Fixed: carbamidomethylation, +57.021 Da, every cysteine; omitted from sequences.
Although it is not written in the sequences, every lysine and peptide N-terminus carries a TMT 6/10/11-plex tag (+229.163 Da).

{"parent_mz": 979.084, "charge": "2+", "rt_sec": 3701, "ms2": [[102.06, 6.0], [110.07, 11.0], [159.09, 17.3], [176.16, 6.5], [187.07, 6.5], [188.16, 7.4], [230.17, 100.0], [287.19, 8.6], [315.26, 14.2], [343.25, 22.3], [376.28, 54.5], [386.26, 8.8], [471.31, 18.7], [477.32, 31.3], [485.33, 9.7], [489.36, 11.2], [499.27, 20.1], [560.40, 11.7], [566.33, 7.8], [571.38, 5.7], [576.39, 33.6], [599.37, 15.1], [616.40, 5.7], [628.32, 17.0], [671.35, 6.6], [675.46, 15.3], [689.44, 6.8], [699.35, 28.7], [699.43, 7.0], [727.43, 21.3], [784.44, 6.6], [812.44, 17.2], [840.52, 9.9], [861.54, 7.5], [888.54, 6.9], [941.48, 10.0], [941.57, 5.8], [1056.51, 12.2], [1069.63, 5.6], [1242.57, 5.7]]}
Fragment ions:
y1	376.28
y2	489.36
y3	560.40
y4	689.44
y6	888.54
b1	343.25
b2	471.31
b3	599.37
b4	727.43
b5	840.52
b6	941.57
b7	1069.63
a1	315.26
a3	571.38
a4	699.43
E immonium	102.06
tag ion	230.17
Call: LQQQLTQAQEALK [0.99]
Modified residues: only the fixed ones | Bond coverage: 11 of 12 | Precursor neutral mass: 1956.153 Da | Order not fixed by the main ion series: A8-Q9

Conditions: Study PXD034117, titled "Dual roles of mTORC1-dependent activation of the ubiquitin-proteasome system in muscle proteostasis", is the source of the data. The sample originates from Mus musculus. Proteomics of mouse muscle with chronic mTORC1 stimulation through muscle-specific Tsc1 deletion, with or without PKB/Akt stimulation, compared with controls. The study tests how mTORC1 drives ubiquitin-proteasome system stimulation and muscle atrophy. Recorded for this sample: material: skeletal muscle. Proteins were subjected to digestion with trypsin. The peptides were measured on Q Exactive HF.